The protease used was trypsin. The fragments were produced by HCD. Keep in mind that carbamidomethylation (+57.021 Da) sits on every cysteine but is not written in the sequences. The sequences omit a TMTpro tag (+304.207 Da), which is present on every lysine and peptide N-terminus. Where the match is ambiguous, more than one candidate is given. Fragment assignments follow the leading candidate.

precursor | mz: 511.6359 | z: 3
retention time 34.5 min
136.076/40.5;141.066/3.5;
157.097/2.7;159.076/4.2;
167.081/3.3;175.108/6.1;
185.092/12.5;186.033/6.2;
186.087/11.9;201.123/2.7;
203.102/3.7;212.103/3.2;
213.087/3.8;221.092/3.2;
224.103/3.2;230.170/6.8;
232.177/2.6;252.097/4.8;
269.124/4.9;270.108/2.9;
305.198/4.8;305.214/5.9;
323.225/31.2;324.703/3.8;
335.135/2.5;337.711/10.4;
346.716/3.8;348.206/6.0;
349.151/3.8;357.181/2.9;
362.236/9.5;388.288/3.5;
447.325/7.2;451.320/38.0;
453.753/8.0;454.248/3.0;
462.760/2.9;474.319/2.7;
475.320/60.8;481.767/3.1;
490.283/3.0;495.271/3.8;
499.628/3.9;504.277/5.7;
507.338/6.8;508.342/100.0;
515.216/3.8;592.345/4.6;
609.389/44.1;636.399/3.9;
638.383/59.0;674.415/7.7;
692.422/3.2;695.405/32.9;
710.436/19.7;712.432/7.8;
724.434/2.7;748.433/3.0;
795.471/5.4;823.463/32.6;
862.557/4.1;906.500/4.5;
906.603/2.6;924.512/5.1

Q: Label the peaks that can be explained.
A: 451.320 y1 | 508.342 y2 | 609.389 y3 | 305.198 y3(2+) | 710.436 y4 | 362.236 b1 | 475.320 b2 | 638.383 b3 | 695.405 b4 | 823.463 b5 | 924.512 b6 | 692.422 y4-18 | 346.716 y4-18(2+) | 906.500 b6-18 | 447.325 a2 | 795.471 a5 | 141.066 int(TG-18) | 159.076 int(TG) | 175.108 int(TT-28) | 185.092 int(TT-18) | 186.087 int(GQ) | 203.102 int(TT) | 221.092 int(YG) | 349.151 int(YGQ) | 136.076 Imm-Y | 305.214 tag ion

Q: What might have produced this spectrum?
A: GLYGQTTGK
Estimated confidence: 99%

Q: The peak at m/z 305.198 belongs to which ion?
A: The ion observed at m/z 305.198 is y3(2+). It represents the last 3 residues (TGK), charge 2+.

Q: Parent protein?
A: Small COPII coat GTPase SAR1A (Sar1a, P36536), residues 152 to 160; it is shared, with other genes numbering 1.

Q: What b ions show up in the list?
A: b1, b2, b3, b4, b5 and b6.